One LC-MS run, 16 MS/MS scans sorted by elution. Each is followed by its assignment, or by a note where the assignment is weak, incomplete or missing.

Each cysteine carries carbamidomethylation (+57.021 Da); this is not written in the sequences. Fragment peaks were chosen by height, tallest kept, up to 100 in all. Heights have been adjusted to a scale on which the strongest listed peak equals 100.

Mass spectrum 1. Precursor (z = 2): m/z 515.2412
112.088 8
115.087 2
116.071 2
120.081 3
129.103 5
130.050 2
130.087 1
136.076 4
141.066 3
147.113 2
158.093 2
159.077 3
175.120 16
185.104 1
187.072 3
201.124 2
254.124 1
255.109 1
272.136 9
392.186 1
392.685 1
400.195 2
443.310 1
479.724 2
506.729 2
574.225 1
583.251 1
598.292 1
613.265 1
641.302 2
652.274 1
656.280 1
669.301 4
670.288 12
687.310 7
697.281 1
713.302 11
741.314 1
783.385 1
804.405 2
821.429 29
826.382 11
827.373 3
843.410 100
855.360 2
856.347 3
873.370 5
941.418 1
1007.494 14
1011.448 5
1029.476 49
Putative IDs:
1. ADLGAYQNR and a sodium ion in place of a proton (+21.982 Da), position not fixed by the fragments - 0.90
Fragment annotation: 112.088 (R-NH3 immonium); 136.076 (Y immonium); 158.093 (y1-NH3); 175.120 (y1); 272.136 (y2-NH3); 400.195 (y3-NH3); 479.724 (y8++); 506.729 (prec-NH3++); 613.265 (b6); 741.314 (b7); 804.405 (y7-NH3); 821.429 (y7); 827.373 (a8); 855.360 (b8); 941.418 (y8-NH3); 1029.476 (prec)

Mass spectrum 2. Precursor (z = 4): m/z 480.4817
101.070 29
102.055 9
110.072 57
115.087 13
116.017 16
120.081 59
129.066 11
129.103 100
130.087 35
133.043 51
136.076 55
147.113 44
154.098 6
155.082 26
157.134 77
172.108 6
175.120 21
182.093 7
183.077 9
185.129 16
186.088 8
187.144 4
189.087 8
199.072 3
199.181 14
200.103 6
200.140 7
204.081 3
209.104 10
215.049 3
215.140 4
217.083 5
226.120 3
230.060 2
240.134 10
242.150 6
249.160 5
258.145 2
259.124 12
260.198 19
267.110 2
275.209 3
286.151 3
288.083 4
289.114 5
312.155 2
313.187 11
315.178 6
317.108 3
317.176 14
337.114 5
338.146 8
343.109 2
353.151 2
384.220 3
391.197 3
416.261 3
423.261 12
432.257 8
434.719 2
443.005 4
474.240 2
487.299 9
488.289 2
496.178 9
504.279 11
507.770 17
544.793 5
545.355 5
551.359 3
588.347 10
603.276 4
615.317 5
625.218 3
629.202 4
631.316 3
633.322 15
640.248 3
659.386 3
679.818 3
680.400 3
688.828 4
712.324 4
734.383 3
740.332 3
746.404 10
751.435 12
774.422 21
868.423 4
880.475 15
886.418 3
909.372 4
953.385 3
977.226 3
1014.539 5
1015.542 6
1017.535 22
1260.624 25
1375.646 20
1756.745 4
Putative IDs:
1. ALQACN(+0.98)GDAHEAEKYLK - 0.90
Molecular formula: C81H127N23O29S
Theoretical neutral mass: 1917.8891 Da
Mass error: +4.5 ppm
Protein: Elongation factor Ts (tsf, A0A0B7GS02)
Fragment annotation: 101.070 (Q immonium); 102.055 (E immonium); 110.072 (H immonium); 129.103 (y1-H2O); 130.087 (y1-NH3); 133.043 (C(cam) immonium); 136.076 (Y immonium); 147.113 (y1); 157.134 (a2); 185.129 (b2); 260.198 (y2); 288.083 (int. N(+0.98)GD); 313.187 (b3); 338.146 (int. AHE); 384.220 (b4); 423.261 (y3); 544.793 (y9++); 551.359 (y4); 679.818 (y12-NH3++); 680.400 (y5); 751.435 (y6); 880.475 (y7); 1017.535 (y8); 1260.624 (y11); 1375.646 (y12)

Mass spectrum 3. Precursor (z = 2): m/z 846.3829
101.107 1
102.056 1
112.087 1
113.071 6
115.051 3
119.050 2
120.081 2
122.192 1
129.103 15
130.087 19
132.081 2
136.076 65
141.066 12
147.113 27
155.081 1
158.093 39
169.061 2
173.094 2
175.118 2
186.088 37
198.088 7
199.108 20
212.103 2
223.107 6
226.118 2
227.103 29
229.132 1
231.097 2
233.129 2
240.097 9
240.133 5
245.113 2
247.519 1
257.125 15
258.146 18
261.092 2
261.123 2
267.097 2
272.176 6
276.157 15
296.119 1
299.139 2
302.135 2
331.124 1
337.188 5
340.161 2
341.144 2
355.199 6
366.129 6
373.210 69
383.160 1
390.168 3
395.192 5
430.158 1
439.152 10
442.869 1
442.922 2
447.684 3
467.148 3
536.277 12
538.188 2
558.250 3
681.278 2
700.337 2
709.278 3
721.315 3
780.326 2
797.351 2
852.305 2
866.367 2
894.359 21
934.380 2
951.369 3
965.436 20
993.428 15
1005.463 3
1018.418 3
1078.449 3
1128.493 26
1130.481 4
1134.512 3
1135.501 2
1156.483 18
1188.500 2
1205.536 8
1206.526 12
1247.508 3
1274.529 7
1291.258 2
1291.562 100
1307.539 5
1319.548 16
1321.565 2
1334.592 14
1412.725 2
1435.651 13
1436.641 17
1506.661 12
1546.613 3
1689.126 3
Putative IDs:
1. NAATEAEANVYYPEK plus a sodium ion in place of a proton (+21.982 Da), site not determined - 0.90
Fragment annotation: 101.107 (K immonium); 102.056 (E immonium); 129.103 (y1-H2O); 130.087 (y1-NH3); 136.076 (Y immonium); 147.113 (y1); 155.081 (int. AT-H2O); 158.093 (a2); 169.061 (b2-NH3); 173.094 (int. AT); 186.088 (b2); 199.108 (int. PE-CO); 227.103 (int. PE); 229.132 (a3); 231.097 (int. TE); 233.129 (int. YP-CO); 240.097 (b3-NH3); 257.125 (b3); 258.146 (y2-H2O); 261.123 (int. YP); 276.157 (y2); 302.135 (int. ATE); 340.161 (b4-H2O); 341.144 (b4-NH3); 355.199 (y3-H2O); 373.210 (y3); 390.168 (int. YPE); 536.277 (y4); 558.250 (b6); 709.278 (b7); 866.367 (a9); 894.359 (b9); 965.436 (a10); 993.428 (b10); 1128.493 (a11); 1134.512 (y9); 1156.483 (b11); 1205.536 (y10); 1291.562 (a12); 1319.548 (b12); 1334.592 (y11); 1435.651 (y12)

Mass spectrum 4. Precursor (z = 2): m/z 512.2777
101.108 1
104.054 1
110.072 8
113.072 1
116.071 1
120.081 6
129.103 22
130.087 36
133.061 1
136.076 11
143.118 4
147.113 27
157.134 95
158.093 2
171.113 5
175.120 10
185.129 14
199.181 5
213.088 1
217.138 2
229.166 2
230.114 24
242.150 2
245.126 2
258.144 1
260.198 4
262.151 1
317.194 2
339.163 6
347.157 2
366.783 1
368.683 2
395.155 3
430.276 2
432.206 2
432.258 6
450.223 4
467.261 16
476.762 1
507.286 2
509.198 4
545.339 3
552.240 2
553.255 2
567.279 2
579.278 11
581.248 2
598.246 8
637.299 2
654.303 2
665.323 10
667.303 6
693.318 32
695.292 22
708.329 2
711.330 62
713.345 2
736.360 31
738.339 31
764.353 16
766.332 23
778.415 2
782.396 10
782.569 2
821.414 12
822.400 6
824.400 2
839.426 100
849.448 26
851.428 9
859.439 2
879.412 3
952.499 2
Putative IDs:
1. AIGSLDNALK with a sodium ion in place of a proton (+21.982 Da) (unlocalised) - 0.90
Protein: Flagellin (flaB, A0A0B7GXE1)
Fragment annotation: 101.108 (K immonium); 129.103 (y1-H2O); 130.087 (y1-NH3); 143.118 (int. IG-CO); 147.113 (y1); 157.134 (a2); 171.113 (int. IG); 185.129 (b2); 242.150 (b3); 258.144 (int. IGS); 260.198 (y2); 395.155 (int. GSLD(+21.98)); 476.762 (y9++); 579.278 (b6); 665.323 (a7); 693.318 (b7); 736.360 (a8); 764.353 (b8); 782.396 (y7); 821.414 (y8-H2O); 822.400 (y8-NH3); 839.426 (y8); 859.439 (b9-H2O); 952.499 (y9)

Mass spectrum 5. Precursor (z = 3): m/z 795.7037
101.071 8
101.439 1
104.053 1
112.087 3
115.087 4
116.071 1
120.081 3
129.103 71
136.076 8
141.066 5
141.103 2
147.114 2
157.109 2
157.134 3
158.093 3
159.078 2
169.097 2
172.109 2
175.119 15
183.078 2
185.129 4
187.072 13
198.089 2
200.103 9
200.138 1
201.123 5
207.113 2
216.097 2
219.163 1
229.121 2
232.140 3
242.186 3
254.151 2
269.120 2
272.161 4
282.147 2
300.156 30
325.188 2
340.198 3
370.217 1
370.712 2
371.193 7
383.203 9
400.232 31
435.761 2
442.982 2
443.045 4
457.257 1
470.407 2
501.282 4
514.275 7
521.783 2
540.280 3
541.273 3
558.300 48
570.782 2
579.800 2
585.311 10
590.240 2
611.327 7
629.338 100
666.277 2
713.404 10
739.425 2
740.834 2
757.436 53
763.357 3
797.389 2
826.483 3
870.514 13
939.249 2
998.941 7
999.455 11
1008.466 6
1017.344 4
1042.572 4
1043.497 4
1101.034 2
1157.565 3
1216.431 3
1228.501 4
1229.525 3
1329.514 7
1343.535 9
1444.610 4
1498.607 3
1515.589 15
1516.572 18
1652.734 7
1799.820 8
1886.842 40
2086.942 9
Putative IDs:
1. ADIAQSFATADDDGDIKAGTPAGR, carrying a sodium ion in place of a proton (+21.982 Da) at an undetermined site - 0.90
Protein: Cytoplasmic filament protein A (cfpA, Q9RR47)
Fragment annotation: 101.071 (Q immonium); 112.087 (R-NH3 immonium); 120.081 (F immonium); 141.103 (int. PA-CO); 157.109 (y1-H2O); 157.134 (int. IA-CO); 158.093 (y1-NH3); 159.078 (a2); 169.097 (int. PA); 172.109 (int. AQ-CO); 175.119 (y1); 185.129 (int. IA); 187.072 (b2); 198.089 (int. QS-H2O); 200.103 (int. AQ); 200.138 (int. KA); 201.123 (int. DI-CO); 216.097 (int. QS); 229.121 (int. DI); 232.140 (y2); 242.186 (int. IK); 272.161 (a3); 282.147 (b3-H2O); 300.156 (b3); 370.217 (y8-H2O++); 370.712 (y8-NH3++); 371.193 (b4); 383.203 (y4-NH3); 400.232 (y4); 435.761 (y9++); 501.282 (y5); 521.783 (y11++); 540.280 (y6-H2O); 541.273 (y6-NH3); 558.300 (y6); 570.782 (y12-NH3++); 611.327 (y7-H2O); 629.338 (y7); 739.425 (y8-H2O); 740.834 (y15++); 757.436 (y8); 870.514 (y9); 998.941 (y20-H2O++); 999.455 (y20-NH3++); 1042.572 (y11); 1228.501 (b12); 1343.535 (b13); 1515.589 (b15); 1652.734 (y17); 1799.820 (y18); 1886.842 (y19)

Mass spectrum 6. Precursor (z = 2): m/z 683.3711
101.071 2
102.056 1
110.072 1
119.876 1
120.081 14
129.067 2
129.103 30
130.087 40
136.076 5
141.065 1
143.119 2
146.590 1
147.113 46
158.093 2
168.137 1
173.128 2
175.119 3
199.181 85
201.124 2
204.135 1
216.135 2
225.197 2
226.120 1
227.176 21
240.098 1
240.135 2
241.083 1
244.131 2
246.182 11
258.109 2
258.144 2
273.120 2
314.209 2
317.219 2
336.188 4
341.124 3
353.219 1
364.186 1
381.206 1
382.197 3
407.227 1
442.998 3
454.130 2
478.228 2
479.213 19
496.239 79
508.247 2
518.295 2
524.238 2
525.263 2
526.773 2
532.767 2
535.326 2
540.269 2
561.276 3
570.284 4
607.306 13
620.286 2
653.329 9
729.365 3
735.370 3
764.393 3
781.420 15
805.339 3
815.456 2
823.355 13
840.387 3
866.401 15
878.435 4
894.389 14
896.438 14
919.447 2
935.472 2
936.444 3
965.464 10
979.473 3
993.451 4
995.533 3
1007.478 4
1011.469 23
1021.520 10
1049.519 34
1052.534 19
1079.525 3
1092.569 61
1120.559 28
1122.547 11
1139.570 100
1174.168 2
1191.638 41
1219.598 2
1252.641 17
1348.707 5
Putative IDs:
1. LLSGVDQISNAVK plus a sodium ion in place of a proton (+21.982 Da), site not determined - 0.90
Protein: Chaperonin GroEL (groL, A0A0B7GQ81)
Fragment annotation: 101.071 (Q immonium); 129.103 (y1-H2O); 130.087 (y1-NH3); 147.113 (y1); 173.128 (int. LS-CO); 199.181 (a2); 201.124 (int. LS); 226.120 (int. SGV-H2O); 227.176 (b2); 240.135 (int. LSG-H2O); 244.131 (int. SGV); 246.182 (y2); 258.144 (int. LSG); 273.120 (int. SNA); 314.209 (b3); 317.219 (y3); 353.219 (b4-H2O); 478.228 (int. VD(+21.98)QI); 518.295 (y5); 526.773 (y10++); 561.276 (y11-H2O++); 570.284 (y11++); 607.306 (b6); 735.370 (b7); 878.435 (y8-H2O); 896.438 (y8); 935.472 (b9); 1049.519 (b10); 1052.534 (y10); 1092.569 (a11); 1120.559 (b11); 1122.547 (y11-NH3); 1139.570 (y11); 1252.641 (y12)

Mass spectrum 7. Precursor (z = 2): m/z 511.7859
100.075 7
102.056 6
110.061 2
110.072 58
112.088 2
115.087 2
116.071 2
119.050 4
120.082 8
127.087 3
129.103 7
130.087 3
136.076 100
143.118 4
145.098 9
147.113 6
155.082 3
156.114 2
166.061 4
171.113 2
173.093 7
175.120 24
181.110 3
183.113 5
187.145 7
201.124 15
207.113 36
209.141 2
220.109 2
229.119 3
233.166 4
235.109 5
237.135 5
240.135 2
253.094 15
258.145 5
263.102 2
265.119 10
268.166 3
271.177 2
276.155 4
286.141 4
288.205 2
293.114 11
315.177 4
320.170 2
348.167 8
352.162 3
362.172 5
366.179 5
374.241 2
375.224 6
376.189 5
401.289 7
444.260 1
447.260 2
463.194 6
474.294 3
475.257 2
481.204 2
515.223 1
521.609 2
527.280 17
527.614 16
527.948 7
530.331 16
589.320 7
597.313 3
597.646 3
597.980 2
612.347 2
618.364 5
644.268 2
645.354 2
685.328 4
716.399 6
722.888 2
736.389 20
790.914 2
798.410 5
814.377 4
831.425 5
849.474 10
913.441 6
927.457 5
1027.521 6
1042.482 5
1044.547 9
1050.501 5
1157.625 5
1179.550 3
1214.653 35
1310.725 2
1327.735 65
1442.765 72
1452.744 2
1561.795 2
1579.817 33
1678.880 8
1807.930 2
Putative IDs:
1. ATLFDVVEK picked at isotope +1 - 0.90
Molecular formula: C47H76N10O15
Theoretical neutral mass: 1020.5492 Da
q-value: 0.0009
Fragment annotation: 102.056 (E immonium); 120.082 (F immonium); 129.103 (y1-H2O); 130.087 (y1-NH3); 145.098 (a2); 147.113 (y1); 155.082 (b2-H2O); 173.093 (b2); 258.145 (y2-H2O); 268.166 (b3-H2O); 276.155 (y2); 375.224 (y3); 474.294 (y4); 589.320 (y5); 736.389 (y6); 849.474 (y7)

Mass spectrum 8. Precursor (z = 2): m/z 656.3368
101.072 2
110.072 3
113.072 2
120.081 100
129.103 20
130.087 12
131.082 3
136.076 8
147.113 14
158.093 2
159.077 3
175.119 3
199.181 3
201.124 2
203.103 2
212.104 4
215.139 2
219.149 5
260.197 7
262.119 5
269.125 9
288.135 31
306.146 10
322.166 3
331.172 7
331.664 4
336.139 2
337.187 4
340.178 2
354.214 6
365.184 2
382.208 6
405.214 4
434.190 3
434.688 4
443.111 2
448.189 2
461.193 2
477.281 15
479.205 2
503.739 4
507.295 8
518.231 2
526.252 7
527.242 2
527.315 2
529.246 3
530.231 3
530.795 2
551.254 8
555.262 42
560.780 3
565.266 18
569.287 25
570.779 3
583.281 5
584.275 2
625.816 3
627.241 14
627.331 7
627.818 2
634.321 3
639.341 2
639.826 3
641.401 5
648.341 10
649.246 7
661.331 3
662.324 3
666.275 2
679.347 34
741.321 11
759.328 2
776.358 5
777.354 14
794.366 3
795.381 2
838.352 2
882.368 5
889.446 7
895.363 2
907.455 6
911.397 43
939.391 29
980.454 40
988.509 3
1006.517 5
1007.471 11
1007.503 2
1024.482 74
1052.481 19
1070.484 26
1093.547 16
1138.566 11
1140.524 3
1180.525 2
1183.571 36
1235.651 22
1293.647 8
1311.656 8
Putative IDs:
1. GTFVIDPNGIIK, carrying a calcium ion in place of two protons (+37.947 Da) at an undetermined site - 0.90
Protein: Alkyl hydroperoxide reductase C (ahpC, A0A0B7GXQ1)
Fragment annotation: 120.081 (F immonium); 129.103 (y1-H2O); 130.087 (y1-NH3); 131.082 (a2); 147.113 (y1); 159.077 (b2); 260.197 (y2); 269.125 (int. PNG); 288.135 (b3-H2O); 306.146 (b3); 382.208 (int. PNGI); 405.214 (b4); 527.315 (y5-NH3); 627.818 (y11++); 641.401 (y6); 776.358 (y7-H2O); 777.354 (y7-NH3); 794.366 (y7); 882.368 (b8); 889.446 (y8-H2O); 907.455 (y8); 911.397 (a9); 939.391 (b9); 988.509 (y9-H2O); 1006.517 (y9); 1024.482 (a10); 1052.481 (b10); 1311.656 (prec)

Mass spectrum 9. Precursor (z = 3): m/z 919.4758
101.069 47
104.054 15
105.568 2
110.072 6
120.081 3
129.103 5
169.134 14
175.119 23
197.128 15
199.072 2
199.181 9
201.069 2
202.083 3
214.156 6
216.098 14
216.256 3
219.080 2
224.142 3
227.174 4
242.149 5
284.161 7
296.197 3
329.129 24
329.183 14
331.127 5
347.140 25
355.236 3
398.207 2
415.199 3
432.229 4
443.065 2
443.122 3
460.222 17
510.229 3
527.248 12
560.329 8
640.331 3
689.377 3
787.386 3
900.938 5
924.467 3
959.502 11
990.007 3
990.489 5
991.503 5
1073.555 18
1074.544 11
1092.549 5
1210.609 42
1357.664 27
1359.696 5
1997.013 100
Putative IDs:
1. MSQLISVPVSNELFHNGNVEAWKR picked at isotope +1 - 0.99
Molecular formula: C122H191N35O36S
Theoretical neutral mass: 2754.3912 Da
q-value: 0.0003
Protein: Uncharacterized protein (FUT82_10540, A0A0B7GX27)
Fragment annotation: 104.054 (M immonium); 110.072 (H immonium); 120.081 (F immonium); 169.134 (int. VP-CO); 175.119 (y1); 197.128 (int. VP); 199.181 (int. LI-CO); 201.069 (b2-H2O); 202.083 (int. SN); 214.156 (int. QL-CO); 216.098 (int. SQ); 219.080 (b2); 227.174 (int. LI); 242.149 (int. QL); 284.161 (int. SVP); 296.197 (int. VPV); 329.129 (b3-H2O); 329.183 (int. SQL); 331.127 (int. SNE); 347.140 (b3); 355.236 (int. QLI); 432.229 (a4); 460.222 (b4); 527.248 (int. PVSNE); 560.329 (y4); 640.331 (int. PVSNEL); 689.377 (y5); 900.938 (y15++); 959.502 (y8); 990.007 (y17-H2O++); 990.489 (y17-NH3++); 1073.555 (y9); 1210.609 (y10); 1357.664 (y11); 1997.013 (y17)

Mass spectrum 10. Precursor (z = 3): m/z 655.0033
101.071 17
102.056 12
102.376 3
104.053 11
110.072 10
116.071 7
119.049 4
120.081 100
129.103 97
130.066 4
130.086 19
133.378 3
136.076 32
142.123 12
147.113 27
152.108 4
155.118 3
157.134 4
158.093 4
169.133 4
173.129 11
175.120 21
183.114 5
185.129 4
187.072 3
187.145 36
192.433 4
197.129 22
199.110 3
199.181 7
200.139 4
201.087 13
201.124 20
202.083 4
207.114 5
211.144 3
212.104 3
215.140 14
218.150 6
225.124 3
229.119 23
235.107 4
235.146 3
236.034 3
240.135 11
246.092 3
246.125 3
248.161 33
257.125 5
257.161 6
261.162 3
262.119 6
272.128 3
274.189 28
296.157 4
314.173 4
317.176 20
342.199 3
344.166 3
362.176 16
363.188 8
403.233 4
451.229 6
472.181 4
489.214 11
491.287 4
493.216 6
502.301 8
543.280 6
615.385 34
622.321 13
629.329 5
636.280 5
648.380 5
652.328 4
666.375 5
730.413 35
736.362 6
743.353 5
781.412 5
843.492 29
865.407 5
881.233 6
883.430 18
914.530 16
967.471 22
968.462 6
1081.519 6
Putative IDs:
1. LTM(+15.99)MLNSNQALDIVEVR - 0.90
Molecular formula: C82H143N23O28S2
Theoretical neutral mass: 1961.9914 Da
Mass error: -1.7 ppm
Fragment annotation: 101.071 (Q immonium); 102.056 (E immonium); 104.053 (M immonium); 158.093 (y1-NH3); 175.120 (y1); 187.145 (a2); 197.129 (b2-H2O); 215.140 (b2); 257.161 (y2-NH3); 274.189 (y2); 344.166 (b3-H2O); 362.176 (b3); 403.233 (y3); 493.216 (b4); 502.301 (y4); 615.385 (y5); 730.413 (y6); 843.492 (y7); 914.530 (y8)

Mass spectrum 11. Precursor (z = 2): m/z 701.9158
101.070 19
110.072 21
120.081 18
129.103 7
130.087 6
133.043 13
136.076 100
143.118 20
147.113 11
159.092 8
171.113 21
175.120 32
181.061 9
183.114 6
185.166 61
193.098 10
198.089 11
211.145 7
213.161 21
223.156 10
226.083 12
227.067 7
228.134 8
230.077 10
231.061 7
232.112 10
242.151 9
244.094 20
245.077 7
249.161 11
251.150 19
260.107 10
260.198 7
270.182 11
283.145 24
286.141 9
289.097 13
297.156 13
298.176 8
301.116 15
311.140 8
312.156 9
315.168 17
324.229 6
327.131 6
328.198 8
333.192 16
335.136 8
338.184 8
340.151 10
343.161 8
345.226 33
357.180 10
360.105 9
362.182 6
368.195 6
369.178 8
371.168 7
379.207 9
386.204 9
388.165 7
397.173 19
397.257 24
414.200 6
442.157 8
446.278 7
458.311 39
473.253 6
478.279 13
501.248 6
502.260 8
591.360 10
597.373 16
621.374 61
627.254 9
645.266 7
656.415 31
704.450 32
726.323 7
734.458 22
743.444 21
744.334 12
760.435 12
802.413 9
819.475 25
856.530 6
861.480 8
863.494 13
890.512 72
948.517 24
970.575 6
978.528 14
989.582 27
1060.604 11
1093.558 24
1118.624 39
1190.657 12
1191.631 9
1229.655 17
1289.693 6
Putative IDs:
1. LVGYNLSPLLWK - 0.90
Molecular formula: C69H107N15O16
Theoretical neutral mass: 1401.8020 Da
Mass error: +10.7 ppm
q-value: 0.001
Protein: DNA topoisomerase 1 (topA, A0AAE6ISX4)
Fragment annotation: 129.103 (y1-H2O); 130.087 (y1-NH3); 136.076 (Y immonium); 147.113 (y1); 159.092 (W immonium); 185.166 (a2); 213.161 (b2); 270.182 (b3); 297.156 (int. NLS-H2O); 298.176 (int. LSP); 315.168 (int. NLS); 324.229 (int. PLL); 333.192 (y2); 335.136 (int. GYN); 446.278 (y3); 656.415 (y5); 743.444 (y6); 856.530 (y7); 970.575 (y8); 1190.657 (y10)

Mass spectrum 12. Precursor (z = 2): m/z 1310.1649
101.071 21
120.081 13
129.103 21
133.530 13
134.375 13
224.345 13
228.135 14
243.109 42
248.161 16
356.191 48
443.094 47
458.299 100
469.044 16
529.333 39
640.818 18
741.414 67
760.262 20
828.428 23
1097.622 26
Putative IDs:
1. INQMFEGLGLGVEVTDSSPDAPITK picked at isotope +1 - 0.90
Molecular formula: C114H184N28O40S
Theoretical neutral mass: 2617.2945 Da
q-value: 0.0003
Protein: VpsA (A0A191VM26)
Fragment annotation: 101.071 (Q immonium); 120.081 (F immonium); 129.103 (y1-H2O); 228.135 (b2); 243.109 (int. NQ); 248.161 (y2); 356.191 (b3); 458.299 (y4); 529.333 (y5); 741.414 (y7)

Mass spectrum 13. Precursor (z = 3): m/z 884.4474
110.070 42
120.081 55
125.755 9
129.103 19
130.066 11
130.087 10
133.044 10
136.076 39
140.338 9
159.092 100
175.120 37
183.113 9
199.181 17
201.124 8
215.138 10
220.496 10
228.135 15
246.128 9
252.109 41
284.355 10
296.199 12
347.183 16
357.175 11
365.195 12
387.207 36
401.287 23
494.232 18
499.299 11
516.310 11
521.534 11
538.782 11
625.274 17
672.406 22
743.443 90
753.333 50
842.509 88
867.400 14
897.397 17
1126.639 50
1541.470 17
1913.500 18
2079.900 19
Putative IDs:
1. HNIEMQIGGDDQWGNIVAGVDLIR picked at isotope +1 - 0.98
Molecular formula: C114H180N34O37S
Theoretical neutral mass: 2649.2969 Da
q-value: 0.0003
Protein: Tyrosine--tRNA ligase (tyrS, A0A0B7H1I0)
Fragment annotation: 110.070 (H immonium); 159.092 (W immonium); 175.120 (y1); 228.135 (int. NI); 252.109 (b2); 347.183 (b3-H2O); 357.175 (int. NIE); 365.195 (b3); 401.287 (y3); 494.232 (b4); 516.310 (y4); 625.274 (b5); 672.406 (y6); 743.443 (y7); 753.333 (b6); 842.509 (y8); 1126.639 (y11)

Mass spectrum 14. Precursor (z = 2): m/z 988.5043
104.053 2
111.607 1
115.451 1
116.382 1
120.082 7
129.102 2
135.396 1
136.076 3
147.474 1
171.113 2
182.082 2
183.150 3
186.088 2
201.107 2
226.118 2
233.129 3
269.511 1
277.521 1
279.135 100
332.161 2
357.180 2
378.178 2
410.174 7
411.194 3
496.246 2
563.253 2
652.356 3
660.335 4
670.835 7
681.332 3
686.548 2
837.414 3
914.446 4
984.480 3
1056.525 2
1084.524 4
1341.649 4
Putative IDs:
1. IGGEFGVTH(+15.99)GLANAILMPY - 0.75
Fragment annotation: 104.053 (M immonium); 120.082 (F immonium); 136.076 (Y immonium); 171.113 (b2); 182.082 (y1); 186.088 (int. AN); 279.135 (y2); 357.180 (b4); 410.174 (y3); 660.335 (b7); 670.835 (b14++); 914.446 (b9); 1084.524 (b11)

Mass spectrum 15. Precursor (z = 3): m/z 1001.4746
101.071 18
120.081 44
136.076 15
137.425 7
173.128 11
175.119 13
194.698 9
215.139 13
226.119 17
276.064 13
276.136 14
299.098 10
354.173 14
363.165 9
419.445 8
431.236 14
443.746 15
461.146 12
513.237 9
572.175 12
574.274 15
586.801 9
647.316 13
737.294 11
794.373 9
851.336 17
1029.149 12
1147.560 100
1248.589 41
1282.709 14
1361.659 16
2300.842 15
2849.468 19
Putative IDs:
1. N(+0.98)CNAQYVFQSLDSLLTPQQFSEAANR - 0.85
2. NCN(+0.98)AQYVFQSLDSLLTPQQFSEAANR - 0.05
Too few site-determining ions to place the modification firmly.
Molecular formula: C129H196N36O45S
Theoretical neutral mass: 3001.3876 Da
Mass error: +4.8 ppm
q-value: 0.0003
Protein: Nucleotidyl transferase domain-containing protein (FUT82_15020, A0A0B7GYW3)
Fragment annotation, taking the likeliest candidate: 101.071 (Q immonium); 120.081 (F immonium); 136.076 (Y immonium); 175.119 (y1); 215.139 (int. LT); 226.119 (int. PQ); 276.064 (b2); 276.136 (int. FQ); 363.165 (int. AQY); 431.236 (y4); 461.146 (b4); 572.175 (b5-NH3); 574.274 (y10++); 647.316 (y6); 794.373 (y7); 851.336 (b7); 1147.560 (y10); 1248.589 (y11); 1361.659 (y12)

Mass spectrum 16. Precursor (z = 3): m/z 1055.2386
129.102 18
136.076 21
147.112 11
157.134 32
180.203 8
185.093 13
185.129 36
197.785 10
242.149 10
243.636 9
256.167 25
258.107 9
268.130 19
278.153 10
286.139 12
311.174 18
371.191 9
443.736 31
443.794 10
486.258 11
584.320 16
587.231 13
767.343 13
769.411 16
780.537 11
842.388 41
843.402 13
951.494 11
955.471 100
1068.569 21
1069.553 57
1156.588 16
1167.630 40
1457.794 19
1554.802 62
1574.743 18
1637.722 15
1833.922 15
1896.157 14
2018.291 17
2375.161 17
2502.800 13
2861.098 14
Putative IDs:
1. IAALQDDDILVLAGSIPSTLSSTLYVDIMK picked at isotope +1 - 0.90
Molecular formula: C141H236N32O47S
Theoretical neutral mass: 3161.6781 Da
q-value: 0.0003
Protein: 1-phosphofructokinase (fruK, A0A0B7GSE7)
Fragment annotation: 129.102 (y1-H2O); 136.076 (Y immonium); 147.112 (y1); 157.134 (a2); 185.093 (int. PS); 185.129 (b2); 242.149 (int. LQ); 256.167 (b3); 268.130 (int. PST-H2O); 278.153 (y2); 286.139 (int. PST); 486.258 (int. PSTLS); 842.388 (b8); 955.471 (b9); 1068.569 (b10); 1069.553 (y9); 1156.588 (y10); 1167.630 (b11); 1554.802 (y14)

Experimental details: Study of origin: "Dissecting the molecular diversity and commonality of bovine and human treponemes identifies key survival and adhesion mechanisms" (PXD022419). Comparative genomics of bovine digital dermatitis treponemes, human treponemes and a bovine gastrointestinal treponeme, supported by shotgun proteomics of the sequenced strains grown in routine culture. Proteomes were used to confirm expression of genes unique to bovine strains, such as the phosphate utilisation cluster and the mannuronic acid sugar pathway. Conditions of this sample: material: cell pellet. Enzyme used for proteolysis: trypsin. The mass spectrometer used for acquisition was Q Exactive.